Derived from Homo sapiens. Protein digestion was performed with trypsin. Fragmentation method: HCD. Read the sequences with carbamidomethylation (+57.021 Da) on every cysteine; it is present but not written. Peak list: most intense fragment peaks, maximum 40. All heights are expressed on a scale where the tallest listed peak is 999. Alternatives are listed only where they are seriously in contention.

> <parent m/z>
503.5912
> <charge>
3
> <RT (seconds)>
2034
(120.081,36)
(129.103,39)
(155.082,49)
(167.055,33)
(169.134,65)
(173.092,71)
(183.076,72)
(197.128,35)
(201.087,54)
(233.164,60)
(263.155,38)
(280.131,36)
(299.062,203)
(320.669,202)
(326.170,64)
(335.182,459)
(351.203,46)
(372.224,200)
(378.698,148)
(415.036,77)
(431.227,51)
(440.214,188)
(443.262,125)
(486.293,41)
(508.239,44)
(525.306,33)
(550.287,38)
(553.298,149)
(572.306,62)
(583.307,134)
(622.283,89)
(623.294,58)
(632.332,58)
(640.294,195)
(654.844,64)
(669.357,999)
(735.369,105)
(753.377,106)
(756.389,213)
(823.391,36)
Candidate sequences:
  Q(+0.98)APVENISPEAPAGK (98%)
Theoretical neutral mass: 1507.7518 Da | Mass error: -0.0 ppm | Explained intensity: 76% | Cleavages seen: 7 of 14 | Protein's organism: Homo sapiens | Precursor neutral mass: 1507.752 Da | Residues whose order the peaks leave open: Q1-A2, P3-N6, P12-K15
Fragment ions:
y1-H2O	129.103
int(PV-CO)	169.134
a2	173.092
b2-H2O	183.076
int(PV)	197.128
b2	201.087
b3-H2O	280.131
int(PVE)	326.170
y7++	335.182
y4	372.224
y8++	378.698
int(PVEN)	440.214
y5	443.262
b5-H2O	508.239
int(PVENI)	553.298
y6	572.306
b6-H2O	622.283
b6	640.294
y13++	654.844
y7	669.357
b7-H2O	735.369
b7	753.377
y8	756.389
b8-NH3	823.391